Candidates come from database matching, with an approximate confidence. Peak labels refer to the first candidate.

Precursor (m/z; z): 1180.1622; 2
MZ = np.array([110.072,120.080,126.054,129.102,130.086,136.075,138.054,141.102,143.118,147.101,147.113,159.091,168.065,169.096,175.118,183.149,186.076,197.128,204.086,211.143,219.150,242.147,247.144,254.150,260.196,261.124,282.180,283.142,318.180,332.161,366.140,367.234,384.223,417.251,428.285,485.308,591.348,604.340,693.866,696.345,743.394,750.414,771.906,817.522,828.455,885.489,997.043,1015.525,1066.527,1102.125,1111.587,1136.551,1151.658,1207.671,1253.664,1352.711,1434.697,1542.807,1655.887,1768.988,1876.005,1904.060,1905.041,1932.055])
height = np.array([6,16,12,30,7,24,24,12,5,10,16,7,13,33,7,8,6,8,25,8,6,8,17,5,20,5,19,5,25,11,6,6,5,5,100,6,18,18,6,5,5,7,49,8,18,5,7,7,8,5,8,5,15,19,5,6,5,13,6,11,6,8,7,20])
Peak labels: y1 +K at 147.113, y2 +I at 260.196, y4 +PA at 428.285, y5 +Y at 591.348, y7 +LL at 817.522, y17^2 at 997.043, y19^2 +PI at 1102.125, b2 +(cam)-VP at 254.150, b3 +I at 367.234, b10 at 1151.658, b13 +EFD at 1542.807, b13^2 at 771.906, b14 +L at 1655.887, b14^2 at 828.455, b15 +L at 1768.988, b16 +Y at 1932.055, y1-NH3 at 130.086, a1 at 129.102, a16 at 1904.060, int. PA-CO at 141.102, int. PA at 169.096, int. PI-CO at 183.149, int. PI at 211.143, int. YP at 261.124, int. PAI at 282.180, int. YPA at 332.161, immonium F at 120.080, immonium Y at 136.075
Candidate peptides:
  (cam)-VPISLSIDRLEFDLLYPAIK	moderate
Neutral mass: 2358.310 Da

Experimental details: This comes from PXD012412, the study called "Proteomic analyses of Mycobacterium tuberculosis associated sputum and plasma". The study covers Mycobacterium tuberculosis and Homo sapiens. Conditions of this sample: extract: FASP tryptic digest. Proteins were proteolysed with trypsin. Precursors were fragmented using HCD; instrument: Q Exactive.